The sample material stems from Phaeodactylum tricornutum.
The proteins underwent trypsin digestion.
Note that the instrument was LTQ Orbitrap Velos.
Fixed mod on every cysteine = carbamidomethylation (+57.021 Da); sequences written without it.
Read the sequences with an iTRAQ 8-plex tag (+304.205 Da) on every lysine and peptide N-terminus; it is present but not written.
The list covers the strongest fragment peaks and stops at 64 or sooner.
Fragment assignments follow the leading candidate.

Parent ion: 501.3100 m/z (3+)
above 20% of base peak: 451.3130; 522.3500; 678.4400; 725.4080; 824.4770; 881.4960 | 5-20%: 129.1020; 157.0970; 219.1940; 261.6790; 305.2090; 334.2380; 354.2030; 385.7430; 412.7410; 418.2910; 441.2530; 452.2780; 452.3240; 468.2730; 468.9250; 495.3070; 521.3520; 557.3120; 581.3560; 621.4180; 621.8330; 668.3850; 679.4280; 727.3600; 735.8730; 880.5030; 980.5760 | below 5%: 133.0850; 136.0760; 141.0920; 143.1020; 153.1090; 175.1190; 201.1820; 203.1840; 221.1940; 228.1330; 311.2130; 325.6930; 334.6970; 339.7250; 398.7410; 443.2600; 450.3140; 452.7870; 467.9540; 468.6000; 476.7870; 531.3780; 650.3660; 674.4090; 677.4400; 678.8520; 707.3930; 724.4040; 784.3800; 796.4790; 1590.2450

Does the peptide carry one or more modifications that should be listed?
The answer is no.

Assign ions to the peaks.
451.3130 y1 | 522.3500 y2 | 261.6790 y2^2 | 621.4180 y3 | 311.2130 y3^2 | 678.4400 y4 | 339.7250 y4^2 | 468.2730 b1 | 581.3560 b2 | 668.3850 b3 | 725.4080 b4 | 824.4770 b5 | 881.4960 b6 | 452.2780 y7-H2O^2 | 707.3930 b4-H2O | 796.4790 a5 | 495.3070 precursor-H2O^3 | 129.1020 int. GV-CO | 157.0970 int. GV | 228.1330 int. GVA | 136.0760 immonium Y | 305.2090 cleaved tag

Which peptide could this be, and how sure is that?
YLSGVGVAK (confident, 99%)

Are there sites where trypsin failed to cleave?
None present.

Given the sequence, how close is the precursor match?
Theoretical m/z 501.3115; mass error -2.9 ppm.

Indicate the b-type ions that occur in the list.
b1, b2, b3, b4, b5 and b6.

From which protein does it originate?
Uncharacterized protein (PTTT1_LOCUS53804, A0A8J9U042), residues 42 to 50.